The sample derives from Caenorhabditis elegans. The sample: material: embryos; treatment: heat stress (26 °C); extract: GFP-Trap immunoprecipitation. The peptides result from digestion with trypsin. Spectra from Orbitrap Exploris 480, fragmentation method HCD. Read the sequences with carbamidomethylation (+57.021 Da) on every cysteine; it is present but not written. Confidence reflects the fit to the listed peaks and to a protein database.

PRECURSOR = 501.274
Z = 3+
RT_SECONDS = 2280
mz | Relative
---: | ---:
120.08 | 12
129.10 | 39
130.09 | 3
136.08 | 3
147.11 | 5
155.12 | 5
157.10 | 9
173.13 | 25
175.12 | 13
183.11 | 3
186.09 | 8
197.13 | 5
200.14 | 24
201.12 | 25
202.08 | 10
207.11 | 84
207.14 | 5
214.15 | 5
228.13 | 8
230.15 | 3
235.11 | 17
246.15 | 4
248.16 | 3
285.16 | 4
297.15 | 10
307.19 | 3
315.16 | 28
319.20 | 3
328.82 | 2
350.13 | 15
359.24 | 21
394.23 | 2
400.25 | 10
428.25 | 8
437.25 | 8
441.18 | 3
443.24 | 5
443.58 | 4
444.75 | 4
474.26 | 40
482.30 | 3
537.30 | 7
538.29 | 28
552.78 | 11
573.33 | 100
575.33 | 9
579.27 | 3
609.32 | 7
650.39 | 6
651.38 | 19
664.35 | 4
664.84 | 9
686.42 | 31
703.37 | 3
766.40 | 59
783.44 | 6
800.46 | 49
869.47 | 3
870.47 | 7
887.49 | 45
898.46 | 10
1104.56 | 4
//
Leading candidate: GVQLTDTHLFAATK
Probability: 0.99
Chemical formula: C67H108N18O21; Monoisotopic mass: 1500.7936 Da; Intensity explained: 15%; Bond coverage: 10 of 13; Protein's organism: Caenorhabditis elegans; Measured neutral mass: 1500.800 Da; Order not shown by the fragments: G1-V2, T5-D6, F10-A11
Peaks accounted for: y1 +K (147.11); y2 +T (248.16); y3 +A (319.20); y5 +FA (537.30); y6 +L (650.39); y7(2+) +H (394.23); y8(2+) +T (444.75); y10 +TD (1104.56); y10(2+) (552.78); y11(2+) +L (609.32); b2 +GV (157.10); b3 +Q (285.16); y1-NH3 (130.09); y2-H2O (230.15); y8-H2O (870.47); y12-H2O(2+) (664.35); y12-NH3(2+) (664.84); a2 (129.10); imm(F) (120.08)